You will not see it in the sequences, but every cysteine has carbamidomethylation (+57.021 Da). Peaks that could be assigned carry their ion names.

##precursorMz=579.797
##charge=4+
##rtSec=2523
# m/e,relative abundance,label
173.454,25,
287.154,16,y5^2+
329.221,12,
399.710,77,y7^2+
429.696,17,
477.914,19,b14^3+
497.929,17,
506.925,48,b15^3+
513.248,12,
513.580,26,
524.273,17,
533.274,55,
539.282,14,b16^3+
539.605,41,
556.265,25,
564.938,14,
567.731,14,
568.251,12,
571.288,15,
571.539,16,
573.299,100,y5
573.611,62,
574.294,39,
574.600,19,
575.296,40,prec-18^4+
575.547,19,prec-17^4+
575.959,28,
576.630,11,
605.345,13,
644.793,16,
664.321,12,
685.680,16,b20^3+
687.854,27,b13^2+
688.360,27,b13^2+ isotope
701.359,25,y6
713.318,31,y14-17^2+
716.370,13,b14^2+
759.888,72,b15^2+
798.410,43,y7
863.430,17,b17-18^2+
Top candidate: RAPQPPARPATCAGSPQPDVSR, probability 0.90
Modified residues: only the fixed ones | Formula: C96H158N34O31S | Theoretical neutral mass: 2315.1553 Da | Bonds covered: 6 of 21 | Organism: Mus musculus | Observed mass: 2315.159 Da | Order not fixed by the main ion series: R1-A13, P18-V20, S21-R22

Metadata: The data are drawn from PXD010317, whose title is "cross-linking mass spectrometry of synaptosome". Organism of origin: Mus musculus. Sample conditions: run type: fraction series; strain: C57BL/6; material: cerebellum; extract: synaptosome fraction; treatment: DSSO cross-linking; fraction: SCX fraction 19. The protein sample was treated with trypsin for digestion. The spectra come from LTQ Orbitrap Elite, and fragmentation was by CID.